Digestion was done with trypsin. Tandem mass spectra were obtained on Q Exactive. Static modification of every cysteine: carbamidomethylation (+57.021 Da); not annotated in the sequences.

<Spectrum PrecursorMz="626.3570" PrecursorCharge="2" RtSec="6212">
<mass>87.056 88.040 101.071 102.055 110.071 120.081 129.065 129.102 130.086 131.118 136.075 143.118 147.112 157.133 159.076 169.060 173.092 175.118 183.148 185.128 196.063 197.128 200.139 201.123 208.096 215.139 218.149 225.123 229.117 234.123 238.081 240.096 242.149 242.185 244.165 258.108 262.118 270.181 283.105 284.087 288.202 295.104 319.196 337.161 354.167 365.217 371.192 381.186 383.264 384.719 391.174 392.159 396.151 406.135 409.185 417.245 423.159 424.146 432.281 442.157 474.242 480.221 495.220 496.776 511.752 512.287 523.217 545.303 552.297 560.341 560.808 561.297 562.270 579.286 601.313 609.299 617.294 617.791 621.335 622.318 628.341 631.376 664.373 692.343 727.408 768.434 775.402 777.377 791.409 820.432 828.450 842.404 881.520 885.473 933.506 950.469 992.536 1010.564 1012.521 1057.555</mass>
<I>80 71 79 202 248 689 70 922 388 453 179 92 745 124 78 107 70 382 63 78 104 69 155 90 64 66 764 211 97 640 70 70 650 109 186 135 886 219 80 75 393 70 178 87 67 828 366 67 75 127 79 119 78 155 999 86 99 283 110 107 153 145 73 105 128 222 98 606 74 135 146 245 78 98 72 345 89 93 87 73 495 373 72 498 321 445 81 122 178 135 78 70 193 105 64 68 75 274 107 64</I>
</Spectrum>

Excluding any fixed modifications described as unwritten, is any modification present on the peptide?
No, none to report.

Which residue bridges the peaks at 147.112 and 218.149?
Observed 71.037, residue mass 71.037, matched to alanine (A).

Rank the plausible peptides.
LQELHAQLTAK (0.99)

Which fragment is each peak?
101.071 is immonium Q, 102.055 is immonium E, 110.071 is immonium H, 129.102 is y1-H2O, 130.086 is y1-NH3, 147.112 is y1, 200.139 is y2-H2O, 201.123 is y2-NH3, 218.149 is y2, 225.123 is b2-NH3, 242.149 is b2, 319.196 is y3, 337.161 is HAQ internal, 354.167 is b3-NH3, 371.192 is b3, 384.719 is y7++, 432.281 is y4, 496.776 is y9-H2O++, 560.341 is y5, 560.808 is y10-H2O++, 561.297 is y10-NH3++, 621.335 is b5, 631.376 is y6, 768.434 is y7, 820.432 is b7, 881.520 is y8, 933.506 is b8, 1010.564 is y9

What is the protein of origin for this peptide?
Kinectin 1 (ktn1, E7F049), residues 856 to 866.

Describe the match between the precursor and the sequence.
We calculate m/z 626.3564, so the error is +0.9 ppm.